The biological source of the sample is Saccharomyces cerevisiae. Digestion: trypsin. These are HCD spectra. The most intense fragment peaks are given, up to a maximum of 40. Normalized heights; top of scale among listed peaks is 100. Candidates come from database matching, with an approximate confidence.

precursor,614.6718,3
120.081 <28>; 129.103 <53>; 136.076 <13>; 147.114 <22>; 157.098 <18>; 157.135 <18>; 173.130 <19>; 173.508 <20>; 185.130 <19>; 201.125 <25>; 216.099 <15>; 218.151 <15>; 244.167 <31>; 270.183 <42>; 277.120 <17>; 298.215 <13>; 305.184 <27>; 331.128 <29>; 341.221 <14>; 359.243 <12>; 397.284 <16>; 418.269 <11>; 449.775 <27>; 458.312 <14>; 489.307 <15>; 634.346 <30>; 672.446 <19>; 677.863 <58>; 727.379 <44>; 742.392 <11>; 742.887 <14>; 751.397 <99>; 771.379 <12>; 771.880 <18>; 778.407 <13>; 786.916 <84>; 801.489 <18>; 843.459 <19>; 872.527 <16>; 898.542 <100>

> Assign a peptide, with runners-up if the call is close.
GVIAFSSGNHAQAIALSAK
Conf.: secure

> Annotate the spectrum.
147.114 -> y1, 218.151 -> y2, 305.184 -> y3, 418.269 -> y4, 489.307 -> y5, 801.489 -> y8, 872.527 -> y9, 634.346 -> y13++, 677.863 -> y14++, 751.397 -> y15++, 786.916 -> y16++, 843.459 -> y17++, 157.098 -> b2, 270.183 -> b3, 341.221 -> b4, 201.125 -> y2-NH3, 742.392 -> y15-H2O++, 742.887 -> y15-NH3++, 778.407 -> y16-NH3++, 129.103 -> a2, 157.135 -> internal IA-CO, 185.130 -> internal IA, 298.215 -> internal IAL, 120.081 -> imm. F

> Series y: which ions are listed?
y1, y2, y3, y4, y5, y8, y9, y13, y14, y15, y16 and y17.

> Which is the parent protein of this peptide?
L-threo-3-hydroxyaspartate ammonia-lyase (SRY1, P36007), residues 72 to 90.